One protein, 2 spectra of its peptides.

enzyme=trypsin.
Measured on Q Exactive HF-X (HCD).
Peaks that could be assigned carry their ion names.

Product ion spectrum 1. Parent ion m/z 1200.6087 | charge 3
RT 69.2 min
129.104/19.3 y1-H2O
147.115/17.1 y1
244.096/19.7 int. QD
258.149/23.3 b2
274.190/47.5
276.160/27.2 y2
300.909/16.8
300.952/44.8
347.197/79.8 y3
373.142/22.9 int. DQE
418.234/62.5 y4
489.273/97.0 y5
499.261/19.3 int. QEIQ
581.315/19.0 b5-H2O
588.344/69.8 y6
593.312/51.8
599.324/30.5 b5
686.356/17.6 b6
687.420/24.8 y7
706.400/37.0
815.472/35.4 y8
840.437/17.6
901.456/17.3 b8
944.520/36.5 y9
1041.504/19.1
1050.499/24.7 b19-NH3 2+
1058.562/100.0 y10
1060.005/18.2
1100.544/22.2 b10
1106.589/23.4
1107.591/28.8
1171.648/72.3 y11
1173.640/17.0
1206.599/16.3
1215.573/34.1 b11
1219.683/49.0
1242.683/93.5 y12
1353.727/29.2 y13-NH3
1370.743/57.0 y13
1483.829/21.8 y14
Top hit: EKNNISSQAQDTIDSIDQEIQALNEQVVAAAEK, probability 99%

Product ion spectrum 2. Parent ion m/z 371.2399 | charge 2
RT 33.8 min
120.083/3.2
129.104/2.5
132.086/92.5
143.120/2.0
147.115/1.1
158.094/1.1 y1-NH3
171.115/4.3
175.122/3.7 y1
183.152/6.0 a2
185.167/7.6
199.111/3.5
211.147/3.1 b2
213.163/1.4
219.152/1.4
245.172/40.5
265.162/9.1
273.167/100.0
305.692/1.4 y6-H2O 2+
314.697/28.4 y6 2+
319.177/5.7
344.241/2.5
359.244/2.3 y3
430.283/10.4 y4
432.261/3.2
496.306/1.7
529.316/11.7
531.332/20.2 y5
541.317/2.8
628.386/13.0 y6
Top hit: IPTAAIR, probability 99%

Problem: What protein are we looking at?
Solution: Transporter (RAK27_06605, A0AAW9JUR0, Carnobacterium maltaromaticum).

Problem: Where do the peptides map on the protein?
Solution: EKNNISSQAQDTIDSIDQEIQALNEQVVAAAEK (153-185), IPTAAIR (315-321).

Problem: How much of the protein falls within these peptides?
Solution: 40 out of 398 residues (10%).